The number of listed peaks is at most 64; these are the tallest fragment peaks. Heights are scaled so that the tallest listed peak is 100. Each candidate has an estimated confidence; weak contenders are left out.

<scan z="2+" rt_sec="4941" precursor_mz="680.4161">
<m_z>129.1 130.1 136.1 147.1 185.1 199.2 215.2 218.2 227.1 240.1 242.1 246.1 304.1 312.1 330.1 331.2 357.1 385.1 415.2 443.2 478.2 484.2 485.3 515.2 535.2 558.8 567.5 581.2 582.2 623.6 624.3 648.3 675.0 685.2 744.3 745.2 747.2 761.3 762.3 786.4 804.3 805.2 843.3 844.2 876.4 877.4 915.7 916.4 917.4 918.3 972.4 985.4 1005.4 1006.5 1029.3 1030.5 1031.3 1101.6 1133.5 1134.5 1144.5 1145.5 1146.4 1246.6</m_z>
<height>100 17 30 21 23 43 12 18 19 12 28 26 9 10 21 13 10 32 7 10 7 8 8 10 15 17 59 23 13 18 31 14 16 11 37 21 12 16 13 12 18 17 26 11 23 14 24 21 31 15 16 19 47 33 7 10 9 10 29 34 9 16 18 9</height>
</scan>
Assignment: ILKEDILGFLAK
Probability correct: 99%
Modified residues: none | Formula: C65H110N14O17 | Mass error: +0.2 ppm | Bond coverage: 11 of 11 | Precursor neutral mass: 1358.818 Da
Peak assignments: {"129.1": "y(1)-H2O", "147.1": "y(1)", "199.2": "a(2)", "218.2": "y(2)", "227.1": "b(2)", "478.2": "y(4)", "484.2": "b(4)", "535.2": "y(5)", "567.5": "y(10)++", "581.2": "b(5)-H2O", "624.3": "y(11)++", "648.3": "y(6)", "761.3": "y(7)", "876.4": "y(8)", "877.4": "y(8) iso1", "1005.4": "y(9)", "1006.5": "y(9) iso1", "1029.3": "b(9)", "1133.5": "y(10)", "1246.6": "y(11)"}

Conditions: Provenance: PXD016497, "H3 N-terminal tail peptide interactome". The specimen is from Xenopus laevis. The sample: material: egg extract; extract: biotinylated H3.3 N-terminal tail peptide pull-down, streptavidin beads. Enzyme used for proteolysis: trypsin. MS2 spectra: HCD, acquired on Orbitrap Fusion. Expect fragment mass errors of up to 0.5 m/z.